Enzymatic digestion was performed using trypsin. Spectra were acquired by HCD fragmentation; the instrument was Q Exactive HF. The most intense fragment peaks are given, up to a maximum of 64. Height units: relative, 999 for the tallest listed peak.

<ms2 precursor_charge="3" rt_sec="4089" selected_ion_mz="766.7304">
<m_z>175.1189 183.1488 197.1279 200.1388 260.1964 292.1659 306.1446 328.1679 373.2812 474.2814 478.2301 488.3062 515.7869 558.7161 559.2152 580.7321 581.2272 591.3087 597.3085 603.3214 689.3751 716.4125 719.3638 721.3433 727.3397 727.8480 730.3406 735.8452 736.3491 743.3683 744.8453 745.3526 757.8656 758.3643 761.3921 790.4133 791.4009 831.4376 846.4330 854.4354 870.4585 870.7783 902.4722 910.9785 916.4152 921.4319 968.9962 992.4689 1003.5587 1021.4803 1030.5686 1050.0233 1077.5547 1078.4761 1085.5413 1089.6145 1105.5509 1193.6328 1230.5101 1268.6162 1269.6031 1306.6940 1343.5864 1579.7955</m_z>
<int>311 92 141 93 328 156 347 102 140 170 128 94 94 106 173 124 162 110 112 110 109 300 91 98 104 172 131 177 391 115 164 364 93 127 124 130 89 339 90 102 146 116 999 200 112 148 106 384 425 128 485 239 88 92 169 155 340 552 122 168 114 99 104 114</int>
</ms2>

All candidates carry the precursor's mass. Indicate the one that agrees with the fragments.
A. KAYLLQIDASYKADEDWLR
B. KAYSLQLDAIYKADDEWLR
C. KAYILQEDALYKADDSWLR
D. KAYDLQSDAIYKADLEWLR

(D)
Number of matched b and y ions: 5 for A, 6 for B, 5 for C and 26 for D.

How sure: 0.99
Marked peaks:
m/z 175.1189: y1
m/z 474.2814: y3
m/z 603.3214: y4
m/z 716.4125: y5
m/z 831.4376: y6
m/z 902.4722: y7
m/z 1030.5686: y8
m/z 515.7869: y8^2+
m/z 1193.6328: y9
m/z 597.3085: y9^2+
m/z 1306.6940: y10
m/z 689.3751: y11^2+
m/z 1579.7955: y13
m/z 790.4133: y13^2+
m/z 854.4354: y14^2+
m/z 910.9785: y15^2+
m/z 1050.0233: y17^2+
m/z 1085.5413: y18^2+
m/z 200.1388: b2
m/z 478.2301: b4
m/z 591.3087: b5
m/z 719.3638: b6
m/z 921.4319: b8
m/z 992.4689: b9
m/z 1105.5509: b10
m/z 1268.6162: b11
m/z 1077.5547: a10
m/z 292.1659: int(YK)